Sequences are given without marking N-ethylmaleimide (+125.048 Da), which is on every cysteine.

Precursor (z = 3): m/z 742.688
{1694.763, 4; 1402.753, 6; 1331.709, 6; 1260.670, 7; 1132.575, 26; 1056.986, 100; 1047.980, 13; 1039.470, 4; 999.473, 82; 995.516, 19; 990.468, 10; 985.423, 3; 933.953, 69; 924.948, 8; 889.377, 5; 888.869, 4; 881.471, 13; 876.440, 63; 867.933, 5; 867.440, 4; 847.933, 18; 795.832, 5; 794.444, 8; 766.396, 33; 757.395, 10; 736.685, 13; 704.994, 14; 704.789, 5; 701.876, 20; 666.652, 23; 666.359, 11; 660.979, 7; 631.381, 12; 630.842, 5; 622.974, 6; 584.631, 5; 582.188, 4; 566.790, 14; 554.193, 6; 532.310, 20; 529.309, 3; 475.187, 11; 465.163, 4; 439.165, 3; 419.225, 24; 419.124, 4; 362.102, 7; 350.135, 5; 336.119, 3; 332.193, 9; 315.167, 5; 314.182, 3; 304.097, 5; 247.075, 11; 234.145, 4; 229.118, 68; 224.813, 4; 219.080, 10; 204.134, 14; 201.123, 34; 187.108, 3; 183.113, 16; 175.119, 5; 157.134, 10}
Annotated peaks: 1056.986 (y19²⁺) | 999.473 (y18²⁺) | 933.953 (y17²⁺) | 229.118 (b2) | 876.440 (y16²⁺) | 201.123 (a2) | 766.396 (y14²⁺) | 1132.575 (y10) | 419.225 (y4) | 666.652 (y18³⁺) | 701.876 (y13²⁺) | 532.310 (y5) | 995.516 (y9) | 847.933 (y15²⁺) | 204.134 (y2) | 704.994 (y19³⁺) | 566.790 (y10²⁺) | 736.685 (precursor-H2O³⁺) | 1047.980 (y19-H2O²⁺) | 881.471 (y8) | 631.381 (y6) | 475.187 (b4) | 666.359 (y12²⁺) | 247.075 (int DM) | 757.395 (y14-H2O²⁺) | 990.468 (y18-H2O²⁺) | 219.080 (int DM-CO) | 332.193 (y3) | 924.948 (y17-H2O²⁺) | 794.444 (y7) | 362.102 (int DMD) | 1260.670 (y11) | 622.974 (y17³⁺) | 1402.753 (y13) | 1331.709 (y12) | 867.933 (y16-NH3²⁺) | 304.097 (int MDG) | 350.135 (int GYE) | 630.842 (y11²⁺) | 315.167 (y3-NH3) | 419.124 (int DMDG) | 867.440 (y16-H2O²⁺) | 465.163 (int DGYE) | 1694.763 (b15) | 187.108 (y2-NH3) | 314.182 (y3-H2O) | 336.119 (int DGY)
Likeliest peptide: IDMDGYEAAKHNSYVLSQGK
Match confidence: very high, 99%
PTMs: none
Calculated mass: 2225.0423 Da
Intensity explained: 90%
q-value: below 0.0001

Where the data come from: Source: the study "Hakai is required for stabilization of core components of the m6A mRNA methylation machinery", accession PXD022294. The sample was obtained from Drosophila melanogaster. Conditions of this sample: strain: S2R+; material: cells; genotype: control knockdown (lacZ dsRNA). Digestion protease: trypsin. The instrument was Q Exactive Plus, and the fragmentation method was HCD.